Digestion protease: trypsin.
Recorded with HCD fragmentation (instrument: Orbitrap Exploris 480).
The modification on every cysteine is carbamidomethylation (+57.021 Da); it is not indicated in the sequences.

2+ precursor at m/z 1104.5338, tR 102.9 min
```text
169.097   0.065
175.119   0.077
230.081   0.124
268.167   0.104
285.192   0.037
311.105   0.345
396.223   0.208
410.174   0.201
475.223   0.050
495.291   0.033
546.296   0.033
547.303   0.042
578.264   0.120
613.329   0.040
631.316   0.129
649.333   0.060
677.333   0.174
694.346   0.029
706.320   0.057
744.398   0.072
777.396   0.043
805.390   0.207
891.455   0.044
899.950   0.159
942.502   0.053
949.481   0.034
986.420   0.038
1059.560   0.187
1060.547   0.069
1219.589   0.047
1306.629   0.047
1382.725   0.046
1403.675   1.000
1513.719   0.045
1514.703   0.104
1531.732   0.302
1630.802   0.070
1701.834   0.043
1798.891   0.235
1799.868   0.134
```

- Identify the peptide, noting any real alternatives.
  #1 YM[Oxidation]VPAVQPSCPAFIGVNADR (confidence 0.99)

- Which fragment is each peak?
  169.10 -> internal-PA, 175.12 -> y1, 268.17 -> internal-VPA, 311.11 -> b2, 396.22 -> internal-PAVQ, 410.17 -> b3, 475.22 -> y4, 578.26 -> b5, 631.32 -> y6, 677.33 -> b6, 744.40 -> y7, 777.40 -> a7, 805.39 -> b7, 899.95 -> y17 2+, 949.48 -> y18 2+, 1059.56 -> y10, 1219.59 -> y11, 1306.63 -> y12, 1403.68 -> y13, 1513.72 -> y14-H2O, 1514.70 -> y14-NH3, 1531.73 -> y14, 1630.80 -> y15, 1701.83 -> y16, 1798.89 -> y17